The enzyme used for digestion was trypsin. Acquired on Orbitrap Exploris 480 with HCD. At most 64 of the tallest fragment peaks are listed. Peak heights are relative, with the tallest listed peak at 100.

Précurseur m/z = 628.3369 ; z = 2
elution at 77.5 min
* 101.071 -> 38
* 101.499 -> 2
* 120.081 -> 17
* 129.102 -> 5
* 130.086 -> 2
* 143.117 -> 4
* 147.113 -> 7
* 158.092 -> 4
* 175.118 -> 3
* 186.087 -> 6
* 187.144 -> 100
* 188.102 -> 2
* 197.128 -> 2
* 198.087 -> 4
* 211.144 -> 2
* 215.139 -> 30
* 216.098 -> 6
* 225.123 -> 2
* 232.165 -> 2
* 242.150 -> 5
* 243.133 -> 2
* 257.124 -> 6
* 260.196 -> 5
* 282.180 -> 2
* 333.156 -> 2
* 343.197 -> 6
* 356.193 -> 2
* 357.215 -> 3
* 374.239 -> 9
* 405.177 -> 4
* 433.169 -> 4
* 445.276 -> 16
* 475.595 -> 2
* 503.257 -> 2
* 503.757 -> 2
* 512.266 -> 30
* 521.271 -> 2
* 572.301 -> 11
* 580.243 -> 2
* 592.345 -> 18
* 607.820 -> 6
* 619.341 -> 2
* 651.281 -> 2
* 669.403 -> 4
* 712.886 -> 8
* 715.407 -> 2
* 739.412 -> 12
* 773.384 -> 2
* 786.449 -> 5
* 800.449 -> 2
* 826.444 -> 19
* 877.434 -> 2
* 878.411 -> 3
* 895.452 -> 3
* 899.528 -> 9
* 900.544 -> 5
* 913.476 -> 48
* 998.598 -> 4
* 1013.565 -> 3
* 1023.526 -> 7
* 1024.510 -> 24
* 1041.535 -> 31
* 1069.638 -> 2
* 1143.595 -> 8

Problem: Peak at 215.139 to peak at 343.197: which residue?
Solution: The spacing comes out at 128.058. That corresponds to glutamine (Q), residue mass 128.059.

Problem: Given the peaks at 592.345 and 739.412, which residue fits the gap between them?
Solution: The separation is 147.067, consistent with phenylalanine (F) at residue mass 147.068.

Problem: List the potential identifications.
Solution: TLQSSFFANLK
Reliability: very high, 99%

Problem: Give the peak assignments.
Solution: 147.113: y1; 260.196: y2; 374.239: y3; 445.276: y4; 592.345: y5; 739.412: y6; 826.444: y7; 913.476: y8; 1041.535: y9; 521.271: y9(2+); 215.139: b2; 343.197: b3; 129.102: y1-H2O; 130.086: y1-NH3; 357.215: y3-NH3; 1023.526: y9-H2O; 1024.510: y9-NH3; 512.266: y9-H2O(2+); 197.128: b2-H2O; 187.144: a2; 188.102: internal QS-CO; 198.087: internal QS-H2O; 216.098: internal QS; 242.150: internal LQ; 333.156: internal FAN; 101.071: Q immonium; 120.081: F immonium
Probable co-eluting peptide: NAAVLAQALIDR/2 at m/z 627.86, with 175.118: y1; 186.087: b2; 257.124: b3; 356.193: b4; 715.407: y6; 786.449: y7; 899.528: y8; 998.598: y9; 1069.638: y10